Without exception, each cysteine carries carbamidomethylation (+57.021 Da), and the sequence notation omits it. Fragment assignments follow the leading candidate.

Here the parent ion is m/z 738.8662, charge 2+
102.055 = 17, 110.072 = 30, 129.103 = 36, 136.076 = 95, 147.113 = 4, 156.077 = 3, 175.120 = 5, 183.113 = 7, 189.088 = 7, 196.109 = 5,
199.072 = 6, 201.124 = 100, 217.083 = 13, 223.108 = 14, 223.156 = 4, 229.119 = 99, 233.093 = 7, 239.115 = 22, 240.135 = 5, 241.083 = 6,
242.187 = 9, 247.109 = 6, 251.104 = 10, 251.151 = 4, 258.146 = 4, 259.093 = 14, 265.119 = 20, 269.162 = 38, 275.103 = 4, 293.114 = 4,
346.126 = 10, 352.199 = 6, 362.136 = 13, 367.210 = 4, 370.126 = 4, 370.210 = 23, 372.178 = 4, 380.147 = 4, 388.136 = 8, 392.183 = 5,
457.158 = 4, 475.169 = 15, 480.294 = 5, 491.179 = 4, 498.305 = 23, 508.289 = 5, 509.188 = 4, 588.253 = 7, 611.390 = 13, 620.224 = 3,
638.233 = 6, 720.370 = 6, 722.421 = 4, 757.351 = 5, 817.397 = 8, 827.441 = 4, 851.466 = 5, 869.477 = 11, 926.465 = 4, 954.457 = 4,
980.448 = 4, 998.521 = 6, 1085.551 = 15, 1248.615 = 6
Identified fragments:
- 269.16: y2 +HI
- 370.21: y3 +T
- 498.31: y4 +K
- 611.39: y5 +L
- 869.48: y7 +EE
- 998.52: y8 +E
- 1085.55: y9 +S
- 1248.62: y10 +Y
- 229.12: b2 +VE
- 392.18: b3 +Y
- 251.15: y2-H2O
- 352.20: y3-H2O
- 480.29: y4-H2O
- 722.42: y6-H2O
- 851.47: y7-H2O
- 201.12: a2
- 189.09: int. SE-CO
- 199.07: int. SE-H2O
- 217.08: int. SE
- 223.11: int. YS-CO
- 233.09: int. YS-H2O
- 239.12: int. TH
- 241.08: int. EE-H2O
- 242.19: int. LK
- 251.10: int. YS
- 259.09: int. EE
- 265.12: int. EY-CO
- 275.10: int. EY-H2O
- 293.11: int. EY
- 346.13: int. SEE
- 362.14: int. EYS-H2O
- 367.21: int. KTH
- 370.13: int. EEE-H2O
- 372.18: int. EEL
- 380.15: int. EYS
- 388.14: int. EEE
- 475.17: int. SEEE
- 509.19: int. EYSE
- 102.06: immonium E
- 110.07: immonium H
- 136.08: immonium Y
Sequences that fit:
1) VEYSEEELKTHI 99%
Modified residues: none | Calculated mass: 1475.7144 Da | Precursor error: +2.3 ppm | Explained intensity: 83% | Bond coverage: 8 of 11 | Taxon: Homo sapiens | Precursor neutral mass: 1475.718 Da | Residues the ladder does not order: V1-E2, H11-I12

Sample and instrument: Sample: Homo sapiens. Sample details: clinical group: histologically normal; time: adult; material: B cells; extract: basic reversed-phase peptide fractionation; method: basic reversed-phase fractionation, LTQ Orbitrap Velos; fraction: 07. The experiment used HCD for fragmentation.